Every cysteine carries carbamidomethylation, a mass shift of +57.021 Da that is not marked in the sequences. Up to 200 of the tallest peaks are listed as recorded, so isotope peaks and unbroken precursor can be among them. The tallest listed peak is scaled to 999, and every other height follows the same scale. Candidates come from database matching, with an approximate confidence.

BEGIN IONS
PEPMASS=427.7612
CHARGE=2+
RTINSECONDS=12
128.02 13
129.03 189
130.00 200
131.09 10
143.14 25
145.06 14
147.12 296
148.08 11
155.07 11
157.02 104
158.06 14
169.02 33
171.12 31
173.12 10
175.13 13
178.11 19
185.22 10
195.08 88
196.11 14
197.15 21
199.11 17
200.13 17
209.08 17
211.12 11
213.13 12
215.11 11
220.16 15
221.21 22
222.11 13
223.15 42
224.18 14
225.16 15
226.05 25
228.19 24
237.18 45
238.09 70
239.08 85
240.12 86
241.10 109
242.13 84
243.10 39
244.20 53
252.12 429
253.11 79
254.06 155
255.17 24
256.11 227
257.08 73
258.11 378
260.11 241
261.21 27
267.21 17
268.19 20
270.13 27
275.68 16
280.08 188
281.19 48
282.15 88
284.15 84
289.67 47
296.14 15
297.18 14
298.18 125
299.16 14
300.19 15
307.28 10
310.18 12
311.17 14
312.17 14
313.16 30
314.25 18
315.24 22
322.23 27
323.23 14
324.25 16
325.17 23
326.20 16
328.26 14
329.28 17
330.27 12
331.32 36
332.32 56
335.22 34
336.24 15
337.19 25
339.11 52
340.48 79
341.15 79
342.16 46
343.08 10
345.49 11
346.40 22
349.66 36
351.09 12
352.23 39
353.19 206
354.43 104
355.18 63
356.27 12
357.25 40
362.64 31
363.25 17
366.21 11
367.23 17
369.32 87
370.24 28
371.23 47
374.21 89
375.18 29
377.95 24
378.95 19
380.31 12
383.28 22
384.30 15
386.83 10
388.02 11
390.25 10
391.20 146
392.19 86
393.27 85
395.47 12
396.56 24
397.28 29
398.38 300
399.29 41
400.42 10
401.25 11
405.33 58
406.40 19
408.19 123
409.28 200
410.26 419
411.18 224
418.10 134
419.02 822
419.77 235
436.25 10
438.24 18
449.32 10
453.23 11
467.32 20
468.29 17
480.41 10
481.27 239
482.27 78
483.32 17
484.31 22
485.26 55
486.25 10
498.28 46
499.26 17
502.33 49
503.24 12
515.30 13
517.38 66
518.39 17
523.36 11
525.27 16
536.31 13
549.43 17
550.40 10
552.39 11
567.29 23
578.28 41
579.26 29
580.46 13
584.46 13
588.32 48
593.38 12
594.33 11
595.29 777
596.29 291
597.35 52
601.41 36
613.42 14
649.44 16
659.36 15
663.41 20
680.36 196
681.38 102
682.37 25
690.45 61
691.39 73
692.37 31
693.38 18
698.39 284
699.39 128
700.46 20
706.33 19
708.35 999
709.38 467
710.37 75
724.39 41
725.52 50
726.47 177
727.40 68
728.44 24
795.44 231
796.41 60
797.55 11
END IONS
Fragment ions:
- 147.12: y1 +K
- 260.11: y2 +L
- 374.21: y3 +N
- 502.33: y4 +Q
- 252.12: y4^2+
- 601.41: y5 +V
- 698.39: y6 +P
- 254.06: b2 +RP
- 353.19: b3 +V
- 481.27: b4 +Q
- 595.29: b5 +N
- 708.35: b6 +L
- 130.00: y1-NH3
- 485.26: y4-NH3
- 237.18: b2-NH3
- 335.22: b3-H2O
- 578.28: b5-NH3
- 690.45: b6-H2O
- 691.39: b6-NH3
- 325.17: a3
- 129.03: a1 or y1-H2O
- 680.36: a6 or y6-H2O
- 419.02: parent-H2O^2+
- 375.18: y3 isotope
- 482.27: b4 isotope
- 486.25: y4-NH3 isotope
- 503.24: y4 isotope
- 596.29: b5 isotope
- 692.37: b6-NH3 isotope
- 699.39: y6 isotope
- 709.38: b6 isotope
Proposed peptides:
1. RPVQNLK (prob. 99%)
Modified residues: none | Theoretical neutral mass: 853.5134 Da | Precursor error: -6.5 ppm | Residues the ladder does not order: none

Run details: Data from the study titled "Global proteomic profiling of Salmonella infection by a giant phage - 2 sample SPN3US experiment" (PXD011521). The sample was digested using trypsin. The data come from LTQ Orbitrap Velos. Fragment m/z values are accurate only to about 0.5.